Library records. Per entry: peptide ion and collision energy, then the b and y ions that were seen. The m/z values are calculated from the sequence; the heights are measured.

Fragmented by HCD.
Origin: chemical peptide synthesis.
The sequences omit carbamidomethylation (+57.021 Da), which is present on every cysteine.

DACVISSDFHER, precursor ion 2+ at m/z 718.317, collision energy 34
175.1190,176 = y_1
187.0713,86 = b_2
304.1616,54 = y_2
347.1020,608 = b_3
395.6776,14 = y_6^2
439.1936,32 = y_7^2
441.2205,58 = y_3
446.1704,132 = b_4
495.7356,31 = y_8^2
559.2545,19 = b_5
588.2889,325 = y_4
625.2852,15 = y_10^2
703.3158,65 = y_5
790.3478,202 = y_6
877.3799,940 = y_7
990.4639,999 = y_8
1089.5323,346 = y_9
1249.5630,46 = y_10

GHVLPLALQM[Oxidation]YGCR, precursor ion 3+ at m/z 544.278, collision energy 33
175.1190,999 = y_1
195.0876,85 = b_2
294.1561,171 = b_3
344.7107,51 = b_7^2
407.2401,157 = b_4
504.2929,43 = b_5
688.4141,325 = b_7

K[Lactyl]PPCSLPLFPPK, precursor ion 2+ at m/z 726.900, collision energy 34
147.1128,99 = y_1
244.1656,243 = y_2
298.1761,141 = b_2
341.2183,999 = y_3
395.2289,69 = b_3
488.2867,78 = y_4
698.4236,176 = y_6
811.5076,34 = y_7
898.5397,68 = y_8

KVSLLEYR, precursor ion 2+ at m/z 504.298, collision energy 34
175.1190,110 = y_1
228.1707,70 = b_2
315.2027,20 = b_3
338.1823,240 = y_2
428.2867,10 = b_4
467.2249,60 = y_3
580.3090,130 = y_4
670.4134,10 = b_6
693.3930,90 = y_5
780.4250,999 = y_6
879.4935,380 = y_7

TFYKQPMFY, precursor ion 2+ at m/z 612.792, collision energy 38
182.0812,899 = y_1
249.1234,859 = b_2
329.1496,999 = y_2
334.6738,30 = b_5^2
383.2001,120 = b_6^2
412.1867,180 = b_3
460.1901,70 = y_3
540.2817,150 = b_4
557.2429,480 = y_4
668.3402,799 = b_5
685.3014,30 = y_5
765.3930,80 = b_6
813.3964,60 = y_6
896.4335,80 = b_7
976.4597,40 = y_7
1043.5020,10 = b_8

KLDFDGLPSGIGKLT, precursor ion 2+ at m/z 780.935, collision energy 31
120.0655,24 = y_1
233.1496,120 = y_2
242.1863,144 = b_2
357.2133,229 = b_3
361.2445,132 = y_3
418.2660,289 = y_4
504.2816,60 = b_4
515.7639,24 = b_10^2
531.3501,24 = y_5
588.3715,60 = y_6
619.3086,301 = b_5
664.8641,96 = b_13^2
675.4036,48 = y_7
676.3301,60 = b_6
721.4061,999 = b_14^2
772.4564,927 = y_8
789.4141,903 = b_7
885.5404,24 = y_9
886.4669,48 = b_8
942.5618,169 = y_10
973.4989,84 = b_9
1030.5204,217 = b_10
1057.5887,108 = y_11
1143.6045,566 = b_11
1200.6259,397 = b_12
1204.6572,108 = y_12
1319.6842,169 = y_13
1328.7208,84 = b_13
1432.7682,84 = y_14

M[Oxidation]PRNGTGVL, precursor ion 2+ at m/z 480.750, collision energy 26
132.1019,310 = y_1
231.1703,70 = y_2
288.1918,10 = y_3
337.1580,30 = b_6^2
365.6687,310 = b_7^2
415.2029,200 = b_8^2
515.2395,10 = b_4
572.2609,20 = b_5
673.3086,110 = b_6
730.3301,999 = b_7
813.4577,20 = y_8
829.3985,559 = b_8

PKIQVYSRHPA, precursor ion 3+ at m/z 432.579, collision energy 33
187.1077,999 = y_2
226.1550,260 = b_2
284.1535,20 = y_5^2
324.1666,60 = y_3
339.2391,140 = b_3
365.6852,50 = y_6^2
415.2194,50 = y_7^2
467.2976,50 = b_4
479.2487,130 = y_8^2
480.2677,50 = y_4
486.7849,100 = b_8^2
535.7907,160 = y_9^2
555.3143,120 = b_9^2
566.3661,30 = b_5
567.2997,330 = y_5
599.8382,290 = y_10^2
730.3631,470 = y_6
829.4315,390 = y_7
957.4901,230 = y_8
972.5625,40 = b_8
1070.5741,60 = y_9

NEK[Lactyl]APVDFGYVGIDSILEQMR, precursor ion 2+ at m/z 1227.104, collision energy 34
175.1190,130 = y_1
244.0928,129 = b_2
306.1594,57 = y_2
434.2180,155 = y_3
444.2089,999 = b_3
515.2460,143 = b_4
563.2606,103 = y_4
676.3447,173 = y_5
789.4287,74 = y_6
876.4608,590 = y_7
991.4877,234 = y_8
1104.5718,69 = y_9
1161.5933,575 = y_10
1260.6616,302 = y_11
1423.7250,134 = y_12
1480.7465,378 = y_13
1627.8148,262 = y_14
1742.8418,145 = y_15
1841.9102,31 = y_16
1938.9630,415 = y_17

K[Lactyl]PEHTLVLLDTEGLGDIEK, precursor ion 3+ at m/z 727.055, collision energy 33
147.1128,232 = y_1
276.1554,151 = y_2
282.6425,13 = b_4^2
298.1761,17 = b_2
333.1663,142 = b_5^2
389.2395,194 = y_3
389.7083,274 = b_6^2
427.2187,25 = b_3
439.2425,418 = b_7^2
495.7846,173 = b_8^2
504.2664,107 = y_4
552.3266,58 = b_9^2
561.2878,480 = y_5
564.2776,83 = b_4
609.8401,67 = b_10^2
660.3639,90 = b_11^2
665.3253,168 = b_5
674.3719,176 = y_6
731.3934,901 = y_7
753.3959,24 = b_13^2
778.4094,451 = b_6
860.4360,309 = y_8
877.4778,999 = b_7
961.4836,372 = y_9
990.5618,669 = b_8
1076.5106,707 = y_10
1103.6459,142 = b_9
1189.5947,258 = y_11
1218.6729,108 = b_10
1302.6787,93 = y_12
1319.7206,14 = b_11
1401.7472,26 = y_13
1505.7845,17 = b_13

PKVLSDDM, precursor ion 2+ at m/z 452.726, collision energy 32
150.0583,999 = y_1
226.1550,539 = b_2
263.1734,40 = b_5^2
265.0853,430 = y_2
320.6869,120 = b_6^2
325.2234,519 = b_3
378.2003,180 = b_7^2
380.1122,20 = y_3
438.3075,200 = b_4
467.1442,40 = y_4
525.3395,100 = b_5
580.2283,30 = y_5
640.3665,170 = b_6
755.3934,290 = b_7
807.3917,80 = y_7

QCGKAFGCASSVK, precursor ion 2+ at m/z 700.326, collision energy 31
147.1128,160 = y_1
246.1812,70 = y_2
289.0965,110 = b_2
333.2133,70 = y_3
346.1180,30 = b_3
420.2453,70 = y_4
474.2129,20 = b_4
491.2824,60 = y_5
545.2501,20 = b_5
556.2819,70 = y_11^2
636.2972,120 = y_12^2
651.3130,50 = y_6
692.3185,999 = b_6
708.3345,260 = y_7
855.4029,310 = y_8
926.4400,380 = y_9
1054.5350,40 = y_10
1111.5564,240 = y_11
1271.5872,20 = y_12

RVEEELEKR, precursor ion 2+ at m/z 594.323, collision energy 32
175.1190,679 = y_1
303.2139,999 = y_2
385.2194,120 = b_3
514.2620,100 = b_4
545.3406,130 = y_4
643.3046,120 = b_5
756.3887,90 = b_6
803.4258,90 = y_6
885.4312,859 = b_7
932.4683,110 = y_7
1013.5262,509 = b_8
1031.5367,300 = y_8